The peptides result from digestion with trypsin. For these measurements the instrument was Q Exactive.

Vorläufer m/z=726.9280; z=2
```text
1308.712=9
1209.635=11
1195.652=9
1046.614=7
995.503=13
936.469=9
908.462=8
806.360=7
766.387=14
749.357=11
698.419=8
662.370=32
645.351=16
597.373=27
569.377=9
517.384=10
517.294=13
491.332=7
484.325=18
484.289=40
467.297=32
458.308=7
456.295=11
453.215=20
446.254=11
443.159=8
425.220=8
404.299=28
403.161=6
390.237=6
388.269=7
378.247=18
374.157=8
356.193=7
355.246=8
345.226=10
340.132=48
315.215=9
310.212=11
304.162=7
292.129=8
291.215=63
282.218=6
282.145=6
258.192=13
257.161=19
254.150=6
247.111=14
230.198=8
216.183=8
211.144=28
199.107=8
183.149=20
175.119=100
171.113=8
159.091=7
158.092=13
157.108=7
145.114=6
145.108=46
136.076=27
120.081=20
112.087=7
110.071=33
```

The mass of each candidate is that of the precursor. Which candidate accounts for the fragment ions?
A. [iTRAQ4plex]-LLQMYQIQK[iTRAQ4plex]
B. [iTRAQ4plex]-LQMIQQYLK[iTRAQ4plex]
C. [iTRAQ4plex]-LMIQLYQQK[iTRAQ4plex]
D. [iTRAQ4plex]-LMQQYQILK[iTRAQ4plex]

[iTRAQ4plex]-LMQQYQILK[iTRAQ4plex], labeled D.

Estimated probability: 0.99
Annotated peaks: y1 at 291.215, y2 at 404.299, y3 at 517.384, y8 at 1195.652, b1 at 258.192, b3 at 517.294, b4 at 645.351, b6 at 936.469, a1 at 230.198, immonium Y at 136.076, intact tag at 145.108